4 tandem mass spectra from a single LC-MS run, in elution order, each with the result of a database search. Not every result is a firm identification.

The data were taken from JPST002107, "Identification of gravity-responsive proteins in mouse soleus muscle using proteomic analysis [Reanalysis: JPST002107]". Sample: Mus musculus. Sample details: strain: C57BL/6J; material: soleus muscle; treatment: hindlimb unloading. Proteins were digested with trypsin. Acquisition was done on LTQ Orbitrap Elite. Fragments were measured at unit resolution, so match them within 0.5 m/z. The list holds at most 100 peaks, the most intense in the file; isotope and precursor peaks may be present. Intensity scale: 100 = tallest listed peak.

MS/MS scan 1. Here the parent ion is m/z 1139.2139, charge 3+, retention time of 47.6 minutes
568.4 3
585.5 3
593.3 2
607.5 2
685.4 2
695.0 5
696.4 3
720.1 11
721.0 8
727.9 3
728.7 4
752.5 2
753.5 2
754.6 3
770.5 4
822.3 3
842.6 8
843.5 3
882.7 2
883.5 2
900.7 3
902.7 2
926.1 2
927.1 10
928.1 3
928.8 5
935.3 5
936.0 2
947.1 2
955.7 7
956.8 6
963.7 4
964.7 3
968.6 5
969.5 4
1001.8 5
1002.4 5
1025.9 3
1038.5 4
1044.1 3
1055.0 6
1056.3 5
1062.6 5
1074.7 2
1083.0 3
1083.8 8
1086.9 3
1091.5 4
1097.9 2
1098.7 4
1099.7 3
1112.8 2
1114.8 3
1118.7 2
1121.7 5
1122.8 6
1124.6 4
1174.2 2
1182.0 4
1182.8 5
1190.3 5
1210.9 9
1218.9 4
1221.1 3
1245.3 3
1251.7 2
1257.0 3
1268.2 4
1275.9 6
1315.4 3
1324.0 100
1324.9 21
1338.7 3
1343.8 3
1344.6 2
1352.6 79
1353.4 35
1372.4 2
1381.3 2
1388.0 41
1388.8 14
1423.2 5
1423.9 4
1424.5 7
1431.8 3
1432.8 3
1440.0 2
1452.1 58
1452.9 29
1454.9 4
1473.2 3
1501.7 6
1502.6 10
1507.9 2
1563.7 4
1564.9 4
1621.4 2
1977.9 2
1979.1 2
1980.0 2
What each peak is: y9+ 842.6, y12+ 1098.7, y16++ 720.1, y20++ 927.1, y21++ 955.7, y27++ 1210.9, y29++ 1324.0, y30++ 1352.6, y31++ 1388.0, y32++ 1423.2, y33++ 1452.1, b11+ 883.5, b19+ 1563.7, b23+ 1977.9, b38++ 1621.4, y9+ 13C 843.5, y12+ 13C 1099.7, b19+ 13C 1564.9, b23+ 13C 1979.1
Assignment: GNDGAVGAAGP[Oxidation]P[Oxidation]GPTGPTGPP[Oxidation]GFP[Oxidation]GAVGAKGEAGPQGAR (confidence 0.40) / GNDGAVGAAGPP[Oxidation]GPTGP[Oxidation]TGPP[Oxidation]GFP[Oxidation]GAVGAKGEAGPQGAR (confidence 0.10) / GNDGAVGAAGPP[Oxidation]GP[Oxidation]TGPTGPP[Oxidation]GFP[Oxidation]GAVGAKGEAGPQGAR (confidence 0.10)
The fragments leave the site open.

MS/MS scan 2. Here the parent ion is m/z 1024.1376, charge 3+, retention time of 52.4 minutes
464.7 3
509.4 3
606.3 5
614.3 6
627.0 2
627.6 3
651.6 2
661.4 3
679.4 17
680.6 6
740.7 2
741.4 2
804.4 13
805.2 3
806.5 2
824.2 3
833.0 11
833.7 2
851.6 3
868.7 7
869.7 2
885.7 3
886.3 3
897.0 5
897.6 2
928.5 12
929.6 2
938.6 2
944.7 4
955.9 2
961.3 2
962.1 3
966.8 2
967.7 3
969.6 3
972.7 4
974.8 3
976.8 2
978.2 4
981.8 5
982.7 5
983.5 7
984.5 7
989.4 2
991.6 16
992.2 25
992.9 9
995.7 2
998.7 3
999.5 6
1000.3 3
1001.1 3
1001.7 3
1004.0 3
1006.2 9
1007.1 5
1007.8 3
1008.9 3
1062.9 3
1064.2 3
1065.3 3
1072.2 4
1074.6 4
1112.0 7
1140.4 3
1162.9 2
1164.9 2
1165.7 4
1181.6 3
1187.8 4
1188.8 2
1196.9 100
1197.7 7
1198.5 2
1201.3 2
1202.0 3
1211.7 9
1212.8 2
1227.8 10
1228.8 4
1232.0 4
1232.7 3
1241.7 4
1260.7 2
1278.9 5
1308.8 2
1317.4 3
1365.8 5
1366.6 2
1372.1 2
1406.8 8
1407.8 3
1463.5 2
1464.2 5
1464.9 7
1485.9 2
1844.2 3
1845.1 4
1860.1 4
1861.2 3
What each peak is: y10+ 928.5, y13+ 1211.7, y17++ 804.4, y18++ 833.0, y19++ 897.0, y25++ 1196.9, y29++ 1365.8, b8+ 679.4, b12+ 1074.6, b15+ 1406.8, b20+ 1860.1, b8-H2O+ 661.4, b8+ 13C 680.6, y10+ 13C 929.6, y13+ 13C 1212.8, b15+ 13C 1407.8, b20+ 13C 1861.2
Assignment: GLP[Oxidation]GPP[Oxidation]GAPGP[Oxidation]QGFQGPP[Oxidation]GEPGEPGGSGPM[Oxidation]GPR (confidence 0.10) / GLP[Oxidation]GPP[Oxidation]GAPGP[Oxidation]QGFQGPPGEP[Oxidation]GEPGGSGPM[Oxidation]GPR (confidence 0.05) / GLP[Oxidation]GPP[Oxidation]GAP[Oxidation]GPQGFQGPPGEPGEPGGSGPM[Oxidation]GP[Oxidation]R (confidence 0.05) / GLP[Oxidation]GPP[Oxidation]GAPGP[Oxidation]QGFQGPP[Oxidation]GEPGEPGGSGPMGP[Oxidation]R (confidence 0.05)
The fragments leave the site open.

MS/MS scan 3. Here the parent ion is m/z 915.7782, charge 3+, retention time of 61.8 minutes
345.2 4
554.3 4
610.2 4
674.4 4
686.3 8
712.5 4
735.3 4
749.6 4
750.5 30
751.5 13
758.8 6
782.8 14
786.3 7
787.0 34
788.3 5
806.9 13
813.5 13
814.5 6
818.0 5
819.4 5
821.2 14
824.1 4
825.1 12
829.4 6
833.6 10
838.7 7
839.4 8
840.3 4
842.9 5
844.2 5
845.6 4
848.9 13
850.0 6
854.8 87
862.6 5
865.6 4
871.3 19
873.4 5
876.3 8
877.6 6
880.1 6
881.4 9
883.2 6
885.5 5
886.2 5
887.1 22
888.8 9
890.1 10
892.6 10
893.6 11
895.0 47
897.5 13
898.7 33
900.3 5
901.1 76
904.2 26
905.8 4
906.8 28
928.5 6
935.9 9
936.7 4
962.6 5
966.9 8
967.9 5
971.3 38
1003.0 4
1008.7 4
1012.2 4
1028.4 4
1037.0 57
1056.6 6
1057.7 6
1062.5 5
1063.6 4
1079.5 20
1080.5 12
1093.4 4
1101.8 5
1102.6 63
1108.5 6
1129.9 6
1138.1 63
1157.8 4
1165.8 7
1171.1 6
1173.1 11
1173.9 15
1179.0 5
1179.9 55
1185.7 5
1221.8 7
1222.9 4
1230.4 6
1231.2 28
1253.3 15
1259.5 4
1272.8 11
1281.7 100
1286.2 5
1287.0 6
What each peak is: y4+ 554.3, y7+ 813.5, y8+ 928.5, y9+ 1056.6, y10+ 1185.7, y13++ 806.9, y14++ 871.3, y15++ 935.9, y16++ 971.3, y17++ 1037.0, y20++ 1173.1, y22+++ 854.8, b7+ 674.4, b9+ 876.3, b23++ 1286.2, y7+ 13C 814.5
Assignment: AITDAAMMAEELKK[Carbamidomethyl]EQDTSAHLER (confidence 0.30) / AITDAAMMAEELK[Carbamidomethyl]KEQDTSAHLER (confidence 0.25) / AITDAAMMAE[Carbamidomethyl]ELKKEQDTSAHLER (confidence 0.10)
The fragments leave the site open.

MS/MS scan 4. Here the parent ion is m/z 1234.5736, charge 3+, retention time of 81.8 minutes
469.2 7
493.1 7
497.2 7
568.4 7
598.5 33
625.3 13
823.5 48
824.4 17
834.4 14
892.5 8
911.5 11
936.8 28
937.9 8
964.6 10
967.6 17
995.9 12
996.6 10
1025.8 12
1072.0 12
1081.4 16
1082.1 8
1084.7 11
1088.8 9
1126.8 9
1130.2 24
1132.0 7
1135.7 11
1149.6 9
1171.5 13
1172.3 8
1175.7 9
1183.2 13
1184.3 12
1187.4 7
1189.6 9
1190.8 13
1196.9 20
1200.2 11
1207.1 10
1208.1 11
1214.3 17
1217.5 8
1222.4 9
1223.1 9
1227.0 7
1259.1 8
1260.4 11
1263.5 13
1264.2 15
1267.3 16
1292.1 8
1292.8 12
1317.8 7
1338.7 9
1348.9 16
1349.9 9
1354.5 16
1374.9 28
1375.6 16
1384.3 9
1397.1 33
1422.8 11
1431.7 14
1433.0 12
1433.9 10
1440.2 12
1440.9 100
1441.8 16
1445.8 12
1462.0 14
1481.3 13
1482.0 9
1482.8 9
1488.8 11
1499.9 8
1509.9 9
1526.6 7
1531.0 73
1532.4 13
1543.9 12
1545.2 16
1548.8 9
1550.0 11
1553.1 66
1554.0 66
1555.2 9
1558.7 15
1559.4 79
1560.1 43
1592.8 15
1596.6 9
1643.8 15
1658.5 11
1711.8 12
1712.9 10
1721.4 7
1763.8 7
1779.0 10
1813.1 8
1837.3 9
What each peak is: y5+ 598.5, y7+ 823.5, y8+ 936.8, y8++ 469.2, y11+ 1317.8, y12+ 1433.0, y20++ 1081.4, y24++ 1263.5, y25++ 1292.1, y27++ 1397.1, y29++ 1482.0, b20+ 1711.8, b24++ 1025.8, b26++ 1135.7, b31++ 1440.2, b32++ 1488.8, b33++ 1553.1, y36-H2O++ 1763.8, b6-H2O+ 497.2, b7-H2O+ 568.4, b11-H2O+ 892.5, b26-H2O++ 1126.8, b30-H2O++ 1374.9, b33-H2O++ 1543.9, y7+ 13C 824.4, y8+ 13C 937.9, y12+ 13C 1433.9, b20+ 13C 1712.9
Assignment: TGDSGPAGPP[Oxidation]GPP[Oxidation]GPP[Oxidation]GPP[Oxidation]GPPSGGYDFSFLPQPPQEK (confidence 0.35)